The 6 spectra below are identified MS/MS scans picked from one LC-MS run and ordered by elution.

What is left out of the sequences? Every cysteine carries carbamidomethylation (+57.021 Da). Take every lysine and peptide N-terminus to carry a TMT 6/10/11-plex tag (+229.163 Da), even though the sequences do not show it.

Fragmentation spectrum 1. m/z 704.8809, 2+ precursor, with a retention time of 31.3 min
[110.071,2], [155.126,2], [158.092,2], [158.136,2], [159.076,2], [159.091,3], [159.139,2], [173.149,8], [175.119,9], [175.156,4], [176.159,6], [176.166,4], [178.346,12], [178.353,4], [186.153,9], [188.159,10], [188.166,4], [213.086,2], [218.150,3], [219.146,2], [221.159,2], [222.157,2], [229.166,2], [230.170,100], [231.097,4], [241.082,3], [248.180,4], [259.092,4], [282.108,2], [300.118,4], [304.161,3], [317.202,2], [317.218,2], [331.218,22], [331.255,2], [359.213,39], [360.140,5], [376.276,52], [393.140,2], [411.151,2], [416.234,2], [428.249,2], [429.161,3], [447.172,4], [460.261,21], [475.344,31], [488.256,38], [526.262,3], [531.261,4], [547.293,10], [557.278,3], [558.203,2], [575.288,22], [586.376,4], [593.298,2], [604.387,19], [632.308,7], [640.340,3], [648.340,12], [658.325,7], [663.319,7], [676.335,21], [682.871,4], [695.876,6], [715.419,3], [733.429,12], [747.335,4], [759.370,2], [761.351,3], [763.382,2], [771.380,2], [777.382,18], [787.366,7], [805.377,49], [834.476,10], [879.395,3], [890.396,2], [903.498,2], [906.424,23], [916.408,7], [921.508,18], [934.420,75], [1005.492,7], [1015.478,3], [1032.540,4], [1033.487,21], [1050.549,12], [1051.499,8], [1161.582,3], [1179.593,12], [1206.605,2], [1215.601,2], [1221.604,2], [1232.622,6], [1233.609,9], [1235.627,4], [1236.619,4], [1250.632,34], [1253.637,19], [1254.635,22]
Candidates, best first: {"EESTEEVK": 0.99}
Monoisotopic mass: 1407.7499 Da
Precursor mass error: -1.9 ppm
Share of listed intensity explained: 70%
Measured neutral mass: 1407.747 Da
Identified fragments:
m/z 376.276: y1
m/z 475.344: y2
m/z 604.387: y3
m/z 733.429: y4
m/z 834.476: y5
m/z 921.508: y6
m/z 1050.549: y7
m/z 359.213: b1
m/z 488.256: b2
m/z 575.288: b3
m/z 676.335: b4
m/z 805.377: b5
m/z 934.420: b6
m/z 1033.487: b7
m/z 586.376: y3-H2O
m/z 715.419: y4-H2O
m/z 903.498: y6-H2O
m/z 1032.540: y7-H2O
m/z 557.278: b3-H2O
m/z 658.325: b4-H2O
m/z 787.366: b5-H2O
m/z 916.408: b6-H2O
m/z 1015.478: b7-H2O
m/z 331.218: a1
m/z 460.261: a2
m/z 547.293: a3
m/z 648.340: a4
m/z 777.382: a5
m/z 906.424: a6
m/z 1005.492: a7
m/z 695.876: p-H2O^2
m/z 213.086: int TE-H2O
m/z 231.097: int TE
m/z 241.082: int EE-H2O
m/z 259.092: int EE
m/z 360.140: int TEE
m/z 447.172: int ESTE
m/z 230.170: cleaved tag
Likely co-fragmented peptide: ADDTDSQSWR/2 at m/z 705.33, with y1 175.119, b2 416.234, b3 531.261, b4 632.308, y5 663.319, b5 747.335, y7 879.395

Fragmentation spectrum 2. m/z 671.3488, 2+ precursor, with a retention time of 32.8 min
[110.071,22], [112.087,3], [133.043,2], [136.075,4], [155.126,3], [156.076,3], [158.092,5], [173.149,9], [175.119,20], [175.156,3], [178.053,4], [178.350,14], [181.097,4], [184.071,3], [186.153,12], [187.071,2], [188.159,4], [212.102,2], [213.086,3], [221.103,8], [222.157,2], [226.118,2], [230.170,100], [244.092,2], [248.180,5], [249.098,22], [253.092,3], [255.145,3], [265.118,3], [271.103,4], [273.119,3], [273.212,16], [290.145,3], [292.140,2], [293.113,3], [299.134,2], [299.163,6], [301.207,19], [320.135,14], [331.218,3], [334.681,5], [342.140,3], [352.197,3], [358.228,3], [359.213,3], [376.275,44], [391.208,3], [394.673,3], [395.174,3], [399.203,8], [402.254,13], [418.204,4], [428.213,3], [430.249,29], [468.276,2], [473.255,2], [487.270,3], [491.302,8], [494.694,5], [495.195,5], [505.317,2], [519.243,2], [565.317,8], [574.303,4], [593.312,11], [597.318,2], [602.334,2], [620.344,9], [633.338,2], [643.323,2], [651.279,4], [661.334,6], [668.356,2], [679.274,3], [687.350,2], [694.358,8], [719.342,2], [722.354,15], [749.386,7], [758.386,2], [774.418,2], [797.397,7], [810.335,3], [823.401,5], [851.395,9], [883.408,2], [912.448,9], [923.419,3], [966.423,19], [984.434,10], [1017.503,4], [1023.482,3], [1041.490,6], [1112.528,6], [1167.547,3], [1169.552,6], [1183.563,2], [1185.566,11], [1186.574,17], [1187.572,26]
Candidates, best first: {"AEYEEDK": 0.99}
Monoisotopic mass: 1340.6866 Da
Precursor mass error: -2.6 ppm
Share of listed intensity explained: 46%
Measured neutral mass: 1340.683 Da
Identified fragments:
m/z 376.275: y1
m/z 491.302: y2
m/z 620.344: y3
m/z 749.386: y4
m/z 912.448: y5
m/z 1041.490: y6
m/z 301.207: b1
m/z 430.249: b2
m/z 593.312: b3
m/z 722.354: b4
m/z 851.395: b5
m/z 966.423: b6
m/z 602.334: y3-H2O
m/z 1023.482: y6-H2O
m/z 273.212: a1
m/z 402.254: a2
m/z 565.317: a3
m/z 694.358: a4
m/z 823.401: a5
m/z 136.075: imm. Y
m/z 230.170: cleaved tag

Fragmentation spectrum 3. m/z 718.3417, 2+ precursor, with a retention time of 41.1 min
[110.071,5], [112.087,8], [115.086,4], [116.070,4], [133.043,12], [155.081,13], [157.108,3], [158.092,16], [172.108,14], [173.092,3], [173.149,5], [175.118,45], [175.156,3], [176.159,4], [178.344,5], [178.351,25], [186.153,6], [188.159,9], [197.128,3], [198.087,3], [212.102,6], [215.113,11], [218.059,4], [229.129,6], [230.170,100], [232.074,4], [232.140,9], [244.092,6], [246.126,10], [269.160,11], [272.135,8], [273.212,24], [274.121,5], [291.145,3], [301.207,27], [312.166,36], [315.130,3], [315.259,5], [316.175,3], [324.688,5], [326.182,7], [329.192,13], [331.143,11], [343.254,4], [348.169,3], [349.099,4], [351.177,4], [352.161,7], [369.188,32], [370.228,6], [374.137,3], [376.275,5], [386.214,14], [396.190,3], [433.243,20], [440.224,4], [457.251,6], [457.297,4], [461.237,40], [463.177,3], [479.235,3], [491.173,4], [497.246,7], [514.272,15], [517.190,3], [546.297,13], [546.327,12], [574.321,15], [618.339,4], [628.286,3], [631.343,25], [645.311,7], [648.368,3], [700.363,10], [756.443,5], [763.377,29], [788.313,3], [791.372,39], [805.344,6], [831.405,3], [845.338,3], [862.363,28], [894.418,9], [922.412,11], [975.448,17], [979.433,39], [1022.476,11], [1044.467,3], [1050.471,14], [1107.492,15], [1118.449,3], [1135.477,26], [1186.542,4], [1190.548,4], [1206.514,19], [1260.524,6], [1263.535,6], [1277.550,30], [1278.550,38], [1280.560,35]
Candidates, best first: {"ACLGCMGAGPGR": 0.99}
Monoisotopic mass: 1434.6733 Da
Precursor mass error: -3.1 ppm
Share of listed intensity explained: 68%
Measured neutral mass: 1434.669 Da
Identified fragments:
m/z 175.118: y1
m/z 232.140: y2
m/z 329.192: y3
m/z 386.214: y4
m/z 457.251: y5
m/z 514.272: y6
m/z 645.311: y7
m/z 805.344: y8
m/z 862.363: y9
m/z 975.448: y10
m/z 1135.477: y11
m/z 301.207: b1
m/z 461.237: b2
m/z 574.321: b3
m/z 631.343: b4
m/z 791.372: b5
m/z 922.412: b6
m/z 979.433: b7
m/z 1050.471: b8
m/z 1107.492: b9
m/z 157.108: y1-H2O
m/z 158.092: y1-NH3
m/z 215.113: y2-NH3
m/z 312.166: y3-NH3
m/z 369.188: y4-NH3
m/z 440.224: y5-NH3
m/z 497.246: y6-NH3
m/z 628.286: y7-NH3
m/z 788.313: y8-NH3
m/z 845.338: y9-NH3
m/z 1118.449: y11-NH3
m/z 1186.542: b10-H2O
m/z 273.212: a1
m/z 433.243: a2
m/z 546.327: a3
m/z 763.377: a5
m/z 894.418: a6
m/z 1022.476: a8
m/z 155.081: int GP
m/z 212.102: int GPG
m/z 218.059: int GC
m/z 246.126: int CL-CO
m/z 274.121: int CL
m/z 331.143: int CLG
m/z 349.099: int GCM
m/z 491.173: int CLGC
m/z 112.087: imm. R-NH3
m/z 133.043: imm. C(cam)
m/z 230.170: cleaved tag

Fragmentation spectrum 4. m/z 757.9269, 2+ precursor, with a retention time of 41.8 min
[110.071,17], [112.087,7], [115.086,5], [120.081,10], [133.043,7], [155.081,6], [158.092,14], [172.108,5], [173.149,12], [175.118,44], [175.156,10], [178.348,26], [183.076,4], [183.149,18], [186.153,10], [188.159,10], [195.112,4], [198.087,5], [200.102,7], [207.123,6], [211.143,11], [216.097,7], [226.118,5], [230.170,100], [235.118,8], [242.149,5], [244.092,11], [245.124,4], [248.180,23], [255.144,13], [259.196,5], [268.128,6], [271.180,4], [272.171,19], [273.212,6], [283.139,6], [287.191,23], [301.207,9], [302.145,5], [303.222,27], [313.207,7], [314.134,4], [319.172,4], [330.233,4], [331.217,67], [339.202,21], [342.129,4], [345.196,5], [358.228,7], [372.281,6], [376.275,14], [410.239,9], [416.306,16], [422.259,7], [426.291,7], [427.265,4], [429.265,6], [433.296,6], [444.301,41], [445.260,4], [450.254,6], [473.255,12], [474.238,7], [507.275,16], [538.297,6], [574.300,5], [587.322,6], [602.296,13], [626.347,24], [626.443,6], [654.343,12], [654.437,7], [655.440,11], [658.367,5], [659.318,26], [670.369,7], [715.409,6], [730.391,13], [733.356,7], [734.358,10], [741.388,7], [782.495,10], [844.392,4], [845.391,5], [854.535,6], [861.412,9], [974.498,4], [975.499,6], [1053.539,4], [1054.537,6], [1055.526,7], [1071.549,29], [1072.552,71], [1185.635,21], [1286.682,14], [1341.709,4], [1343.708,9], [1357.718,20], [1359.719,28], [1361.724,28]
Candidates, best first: {"TLPIQAQSQGSR": 0.99}
Monoisotopic mass: 1513.8415 Da
Precursor mass error: -1.5 ppm
Share of listed intensity explained: 36%
Measured neutral mass: 1513.839 Da
Identified fragments:
m/z 175.118: y1
m/z 319.172: y3
m/z 733.356: y7
m/z 861.412: y8
m/z 974.498: y9
m/z 1071.549: y10
m/z 331.217: b1
m/z 444.301: b2
m/z 654.437: b4
m/z 782.495: b5
m/z 158.092: y1-NH3
m/z 245.124: y2-NH3
m/z 302.145: y3-NH3
m/z 844.392: y8-NH3
m/z 1053.539: y10-H2O
m/z 426.291: b2-H2O
m/z 303.222: a1
m/z 416.306: a2
m/z 626.443: a4
m/z 339.202: int PIQ
m/z 410.239: int PIQA
m/z 538.297: int PIQAQ
m/z 112.087: imm. R-NH3
m/z 230.170: cleaved tag
m/z 845.391: y8-NH3 iso1

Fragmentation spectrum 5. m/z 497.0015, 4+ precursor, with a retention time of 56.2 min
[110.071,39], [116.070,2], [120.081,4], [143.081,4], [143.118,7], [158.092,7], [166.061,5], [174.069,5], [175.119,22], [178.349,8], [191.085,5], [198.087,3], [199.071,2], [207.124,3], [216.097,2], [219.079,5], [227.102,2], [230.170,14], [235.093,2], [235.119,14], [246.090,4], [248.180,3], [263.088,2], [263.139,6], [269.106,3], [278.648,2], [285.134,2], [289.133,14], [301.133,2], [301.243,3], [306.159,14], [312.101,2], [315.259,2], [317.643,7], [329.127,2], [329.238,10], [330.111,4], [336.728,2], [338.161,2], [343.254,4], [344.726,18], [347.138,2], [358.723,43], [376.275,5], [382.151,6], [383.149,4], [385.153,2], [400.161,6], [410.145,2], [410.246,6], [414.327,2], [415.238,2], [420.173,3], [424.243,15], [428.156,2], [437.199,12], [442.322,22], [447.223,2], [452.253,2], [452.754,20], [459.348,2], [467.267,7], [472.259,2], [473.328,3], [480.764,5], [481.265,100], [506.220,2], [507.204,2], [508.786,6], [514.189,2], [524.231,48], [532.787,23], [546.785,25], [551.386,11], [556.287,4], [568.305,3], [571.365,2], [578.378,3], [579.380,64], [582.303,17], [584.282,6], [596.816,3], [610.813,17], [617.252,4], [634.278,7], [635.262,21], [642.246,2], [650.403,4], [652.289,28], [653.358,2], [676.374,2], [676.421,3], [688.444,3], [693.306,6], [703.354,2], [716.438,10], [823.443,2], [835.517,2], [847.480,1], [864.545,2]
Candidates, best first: {"VLHHMGGMAGLQSMMR": 0.99}
Monoisotopic mass: 1983.9830 Da
Precursor mass error: -3.1 ppm
Share of listed intensity explained: 73%
Measured neutral mass: 1983.977 Da
Identified fragments:
m/z 175.119: y1
m/z 306.159: y2
m/z 437.199: y3
m/z 524.231: y4
m/z 652.289: y5
m/z 447.223: y8^2
m/z 329.238: b1
m/z 442.322: b2
m/z 579.380: b3
m/z 716.438: b4
m/z 358.723: b4^2
m/z 847.480: b5
m/z 424.243: b5^2
m/z 452.754: b6^2
m/z 481.265: b7^2
m/z 546.785: b8^2
m/z 582.303: b9^2
m/z 610.813: b10^2
m/z 158.092: y1-NH3
m/z 289.133: y2-NH3
m/z 420.173: y3-NH3
m/z 506.220: y4-H2O
m/z 507.204: y4-NH3
m/z 634.278: y5-H2O
m/z 635.262: y5-NH3
m/z 317.643: y5-H2O^2
m/z 415.238: b5-H2O^2
m/z 472.259: b7-H2O^2
m/z 301.243: a1
m/z 414.327: a2
m/z 551.386: a3
m/z 688.444: a4
m/z 191.085: int SM-CO
m/z 198.087: int QS-H2O
m/z 216.097: int QS
m/z 219.079: int SM
m/z 235.093: int MM-CO
m/z 246.090: int MGG
m/z 263.088: int MM
m/z 269.106: int HM
m/z 329.127: int QSM-H2O
m/z 347.138: int QSM
m/z 383.149: int HMGG
m/z 110.071: imm. H
m/z 230.170: cleaved tag

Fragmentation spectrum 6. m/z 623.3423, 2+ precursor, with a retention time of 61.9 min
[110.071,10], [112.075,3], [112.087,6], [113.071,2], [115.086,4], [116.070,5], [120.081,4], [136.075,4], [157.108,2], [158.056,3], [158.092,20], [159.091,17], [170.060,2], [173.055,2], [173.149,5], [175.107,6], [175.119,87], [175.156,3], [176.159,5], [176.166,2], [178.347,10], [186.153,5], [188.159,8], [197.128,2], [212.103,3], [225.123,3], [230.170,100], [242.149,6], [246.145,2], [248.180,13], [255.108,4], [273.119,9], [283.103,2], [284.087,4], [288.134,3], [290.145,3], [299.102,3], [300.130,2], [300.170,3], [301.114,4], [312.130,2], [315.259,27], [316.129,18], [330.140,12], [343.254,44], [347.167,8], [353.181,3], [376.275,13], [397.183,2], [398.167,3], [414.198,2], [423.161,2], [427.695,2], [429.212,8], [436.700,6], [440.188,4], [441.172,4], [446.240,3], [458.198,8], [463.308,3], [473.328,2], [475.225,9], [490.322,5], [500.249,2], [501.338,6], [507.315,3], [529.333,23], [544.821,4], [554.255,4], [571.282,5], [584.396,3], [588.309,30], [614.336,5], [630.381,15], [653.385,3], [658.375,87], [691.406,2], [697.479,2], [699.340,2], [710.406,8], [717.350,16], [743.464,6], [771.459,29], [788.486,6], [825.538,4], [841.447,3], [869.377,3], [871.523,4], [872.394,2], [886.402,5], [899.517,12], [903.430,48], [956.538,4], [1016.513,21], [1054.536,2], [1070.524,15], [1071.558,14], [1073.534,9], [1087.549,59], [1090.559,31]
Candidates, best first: {"LWELQGDR": 0.99}
Monoisotopic mass: 1244.6716 Da
Precursor mass error: -1.3 ppm
Share of listed intensity explained: 66%
Measured neutral mass: 1244.670 Da
Identified fragments:
m/z 175.119: y1
m/z 290.145: y2
m/z 347.167: y3
m/z 475.225: y4
m/z 588.309: y5
m/z 717.350: y6
m/z 903.430: y7
m/z 343.254: b1
m/z 529.333: b2
m/z 658.375: b3
m/z 771.459: b4
m/z 899.517: b5
m/z 956.538: b6
m/z 1071.558: b7
m/z 157.108: y1-H2O
m/z 158.092: y1-NH3
m/z 273.119: y2-NH3
m/z 330.140: y3-NH3
m/z 458.198: y4-NH3
m/z 571.282: y5-NH3
m/z 699.340: y6-H2O
m/z 886.402: y7-NH3
m/z 1054.536: b7-NH3
m/z 315.259: a1
m/z 501.338: a2
m/z 630.381: a3
m/z 743.464: a4
m/z 871.523: a5
m/z 614.336: p-H2O^2
m/z 173.055: int GD
m/z 242.149: int LQ
m/z 288.134: int WE-CO
m/z 301.114: int QGD
m/z 316.129: int WE
m/z 414.198: int LQGD
m/z 429.212: int WEL
m/z 112.087: imm. R-NH3
m/z 159.091: imm. W
m/z 230.170: cleaved tag

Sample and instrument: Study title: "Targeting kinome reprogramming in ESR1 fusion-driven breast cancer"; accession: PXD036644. Organisms in this study: Homo sapiens and Mus musculus. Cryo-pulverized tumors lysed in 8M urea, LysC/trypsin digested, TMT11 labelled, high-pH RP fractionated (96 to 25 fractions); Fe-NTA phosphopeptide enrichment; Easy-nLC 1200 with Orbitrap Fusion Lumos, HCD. Recorded for this sample: material: patient-derived xenograft tumor; clinical group: ER-positive breast cancer; fraction: 04. The digestion used trypsin. Ions fragmented via HCD.